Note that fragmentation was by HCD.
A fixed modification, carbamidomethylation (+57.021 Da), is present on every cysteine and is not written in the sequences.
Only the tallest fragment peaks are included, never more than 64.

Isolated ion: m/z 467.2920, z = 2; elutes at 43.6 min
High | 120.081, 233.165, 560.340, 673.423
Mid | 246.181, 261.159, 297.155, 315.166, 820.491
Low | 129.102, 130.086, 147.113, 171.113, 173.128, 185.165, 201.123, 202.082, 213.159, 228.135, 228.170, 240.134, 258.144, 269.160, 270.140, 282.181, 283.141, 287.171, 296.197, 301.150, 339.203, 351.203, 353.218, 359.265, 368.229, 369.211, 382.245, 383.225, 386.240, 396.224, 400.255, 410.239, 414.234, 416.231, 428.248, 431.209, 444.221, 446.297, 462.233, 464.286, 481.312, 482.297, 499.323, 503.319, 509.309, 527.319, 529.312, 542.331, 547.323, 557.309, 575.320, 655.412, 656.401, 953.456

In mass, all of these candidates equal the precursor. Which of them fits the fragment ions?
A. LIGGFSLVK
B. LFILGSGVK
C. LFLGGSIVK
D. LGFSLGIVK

LFLGGSIVK, labeled C.

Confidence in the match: firm
Fragment matches: y1 at 147.113; y2 at 246.181; y3 at 359.265; y4 at 446.297; y5 at 503.319; y6 at 560.340; y7 at 673.423; y8 at 820.491; b2 at 261.159; b6 at 575.320; y1-18 at 129.102; y1-17 at 130.086; y2-18 at 228.170; y6-18 at 542.331; y7-18 at 655.412; y7-17 at 656.401; b6-18 at 557.309; a2 at 233.165; a6 at 547.323; internal LG at 171.113; internal SI-28 at 173.128; internal IV-28 at 185.165; internal SI at 201.123; internal GGS at 202.082; internal IV at 213.159; internal LGG at 228.135; internal GSI-18 at 240.134; internal GSI at 258.144; internal LGGS at 315.166; immonium F at 120.081